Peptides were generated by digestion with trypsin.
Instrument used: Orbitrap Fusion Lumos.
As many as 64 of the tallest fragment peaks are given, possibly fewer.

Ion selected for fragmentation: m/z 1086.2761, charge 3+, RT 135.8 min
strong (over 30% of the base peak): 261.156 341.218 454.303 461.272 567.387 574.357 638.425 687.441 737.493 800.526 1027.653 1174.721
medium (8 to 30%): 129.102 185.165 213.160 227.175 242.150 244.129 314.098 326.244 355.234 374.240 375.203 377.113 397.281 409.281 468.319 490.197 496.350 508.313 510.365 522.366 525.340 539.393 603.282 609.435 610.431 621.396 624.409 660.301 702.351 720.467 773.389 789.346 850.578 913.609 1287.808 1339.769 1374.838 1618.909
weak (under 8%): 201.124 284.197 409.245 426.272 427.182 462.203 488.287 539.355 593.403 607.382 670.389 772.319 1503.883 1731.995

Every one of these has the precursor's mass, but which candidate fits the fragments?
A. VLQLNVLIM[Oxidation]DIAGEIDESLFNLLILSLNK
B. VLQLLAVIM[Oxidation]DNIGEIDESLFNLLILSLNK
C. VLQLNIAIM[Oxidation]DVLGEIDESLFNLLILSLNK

(B)
Matched ions (b and y): 18 for A, 22 for B and 18 for C.

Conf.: 0.99
Matched peaks: 129.102 = y1-H2O, 185.165 = a2, 201.124 = int. SL, 213.160 = b2, 227.175 = int. LL, 242.150 = int. LQ, 244.129 = y2-NH3, 261.156 = y2, 284.197 = int. LAV, 341.218 = b3, 355.234 = int. LQL, 374.240 = y3, 375.203 = int. LFN, 377.113 = int. M[Oxidation]DN, 397.281 = int. LLAV, 426.272 = int. QLLA, 454.303 = b4, 461.272 = y4, 468.319 = int. LQLL, 488.287 = int. LFNL, 490.197 = int. IM[Oxidation]DN, 539.393 = a5, 567.387 = b5, 574.357 = y5, 610.431 = a6, 621.396 = b6-NH3, 638.425 = b6, 687.441 = y6, 720.467 = b7-NH3, 737.493 = b7, 800.526 = y7, 850.578 = b8, 913.609 = y8, 1027.653 = y9, 1174.721 = y10, 1287.808 = y11, 1339.769 = b12, 1374.838 = y12, 1503.883 = y13, 1618.909 = y14, 1731.995 = y15